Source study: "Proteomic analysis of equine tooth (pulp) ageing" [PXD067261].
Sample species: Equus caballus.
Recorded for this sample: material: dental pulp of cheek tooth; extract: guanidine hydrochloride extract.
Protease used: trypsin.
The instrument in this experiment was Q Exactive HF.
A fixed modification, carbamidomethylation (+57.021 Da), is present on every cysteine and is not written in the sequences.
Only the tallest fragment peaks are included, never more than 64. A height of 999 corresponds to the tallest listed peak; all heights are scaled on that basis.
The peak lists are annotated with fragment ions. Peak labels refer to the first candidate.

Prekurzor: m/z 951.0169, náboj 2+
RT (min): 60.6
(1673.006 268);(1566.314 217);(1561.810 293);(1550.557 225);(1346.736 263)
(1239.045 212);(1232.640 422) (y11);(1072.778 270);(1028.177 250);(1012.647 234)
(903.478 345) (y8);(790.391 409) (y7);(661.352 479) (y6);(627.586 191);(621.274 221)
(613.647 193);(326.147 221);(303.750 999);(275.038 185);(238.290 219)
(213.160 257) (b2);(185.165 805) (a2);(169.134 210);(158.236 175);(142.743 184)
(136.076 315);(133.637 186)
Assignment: VLQSQLDTLLEGQESIK
Assignment confidence: 0.90
Elemental formula: C82H141N21O30 | Monoisotopic mass: 1900.0153 Da | Mass error: +2.1 ppm | Matched intensity: 33% | From protein: Tripartite motif-containing protein 2 (TRIM2, A0A3Q2LI79) | Organism: Equus caballus | Observed mass: 1900.019 Da | Residues the ladder does not order: V1-L2, Q3-L6, D7-L9, G12-K17